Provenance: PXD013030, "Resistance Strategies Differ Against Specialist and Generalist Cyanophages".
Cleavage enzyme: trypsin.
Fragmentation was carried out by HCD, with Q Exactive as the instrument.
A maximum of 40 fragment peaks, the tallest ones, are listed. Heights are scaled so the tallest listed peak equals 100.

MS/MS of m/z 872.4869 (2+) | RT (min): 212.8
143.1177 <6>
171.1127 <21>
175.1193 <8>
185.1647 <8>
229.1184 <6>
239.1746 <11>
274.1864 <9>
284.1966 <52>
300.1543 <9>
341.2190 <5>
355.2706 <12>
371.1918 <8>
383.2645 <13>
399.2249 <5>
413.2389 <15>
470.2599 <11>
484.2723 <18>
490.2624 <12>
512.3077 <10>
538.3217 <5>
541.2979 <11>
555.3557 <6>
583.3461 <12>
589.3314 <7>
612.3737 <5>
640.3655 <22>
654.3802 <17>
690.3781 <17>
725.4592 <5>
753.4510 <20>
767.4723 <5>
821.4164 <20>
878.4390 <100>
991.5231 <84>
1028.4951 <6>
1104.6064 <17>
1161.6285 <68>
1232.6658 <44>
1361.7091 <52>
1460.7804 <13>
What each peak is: 175.1193: y1; 274.1864: y2; 490.2624: y4; 589.3314: y5; 690.3781: y6; 821.4164: y7; 878.4390: y8; 991.5231: y9; 1104.6064: y10; 1161.6285: y11; 1232.6658: y12; 1361.7091: y13; 1460.7804: y14; 171.1127: b2; 284.1966: b3; 383.2645: b4; 512.3077: b5; 583.3461: b6; 640.3655: b7; 753.4510: b8; 143.1177: a2; 355.2706: a4; 612.3737: a7; 725.4592: a8; 229.1184: int(VE); 300.1543: int(VEA); 341.2190: int(GIIG); 371.1918: int(EAGI); 413.2389: int(ALVE)
Putative peptide: VALVEAGIIGMTVSEVR
Match probability: 99%
Also possible: none close
Molecular formula: C76H134N20O24S; Mass error: -0.5 ppm; Matched intensity: 87%; Order not fixed by the main ion series: V1-A2, S14-E15